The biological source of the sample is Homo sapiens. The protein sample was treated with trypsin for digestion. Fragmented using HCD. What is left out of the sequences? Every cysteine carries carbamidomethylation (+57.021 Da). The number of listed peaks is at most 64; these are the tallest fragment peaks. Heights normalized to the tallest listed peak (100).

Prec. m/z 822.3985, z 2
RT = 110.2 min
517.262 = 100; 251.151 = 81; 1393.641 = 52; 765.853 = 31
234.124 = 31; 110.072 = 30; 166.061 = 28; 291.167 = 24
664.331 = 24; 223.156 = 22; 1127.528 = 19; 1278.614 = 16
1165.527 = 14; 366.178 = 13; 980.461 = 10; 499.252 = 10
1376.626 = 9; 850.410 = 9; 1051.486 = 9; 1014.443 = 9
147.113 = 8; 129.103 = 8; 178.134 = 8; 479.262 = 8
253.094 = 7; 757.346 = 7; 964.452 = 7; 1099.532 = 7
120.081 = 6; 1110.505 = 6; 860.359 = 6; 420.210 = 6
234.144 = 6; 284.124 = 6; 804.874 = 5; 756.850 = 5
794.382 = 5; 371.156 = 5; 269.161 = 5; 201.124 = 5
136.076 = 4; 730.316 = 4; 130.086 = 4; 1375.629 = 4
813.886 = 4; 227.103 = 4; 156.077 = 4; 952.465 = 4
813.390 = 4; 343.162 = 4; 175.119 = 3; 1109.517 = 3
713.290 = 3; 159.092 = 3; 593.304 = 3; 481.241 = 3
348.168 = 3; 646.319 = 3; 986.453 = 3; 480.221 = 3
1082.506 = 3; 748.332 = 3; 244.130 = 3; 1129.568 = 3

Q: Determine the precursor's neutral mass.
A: (m/z − 1.00728) × 2 = 1642.782 Da.

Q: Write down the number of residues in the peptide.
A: 14 residues long.

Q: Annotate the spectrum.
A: 110.072 = imm. H | 120.081 = imm. F | 129.103 = y1-H2O | 130.086 = y1-NH3 | 147.113 = y1 | 159.092 = imm. W | 223.156 = a2 | 227.103 = internal PE | 234.144 = y2 | 251.151 = b2 | 253.094 = internal HN(deam) | 284.124 = internal PEG | 291.167 = y3 | 343.162 = internal N(deam)LN | 348.168 = b3-H2O | 366.178 = b3 | 371.156 = internal PEGS | 420.210 = y4 | 479.262 = b4 | 480.221 = internal HN(deam)LN | 499.252 = y5-H2O | 517.262 = y5 | 593.304 = b5 | 646.319 = y6-H2O | 664.331 = y6 | 756.850 = y13-H2O++ | 757.346 = y13-NH3++ | 765.853 = y13++ | 794.382 = b7 | 813.390 = precursor-H2O++ | 813.886 = precursor-NH3++ | 850.410 = y7 | 952.465 = a8 | 964.452 = y8 | 980.461 = b8 | 1051.486 = y9 | 1099.532 = a9 | 1109.517 = b9-H2O | 1110.505 = b9-NH3 | 1127.528 = b9 | 1165.527 = y10 | 1278.614 = y11 | 1375.629 = y12-H2O | 1376.626 = y12-NH3 | 1393.641 = y12

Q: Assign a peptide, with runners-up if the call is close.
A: LHN(deam)LNSNWFPEGSK (prob. 99%)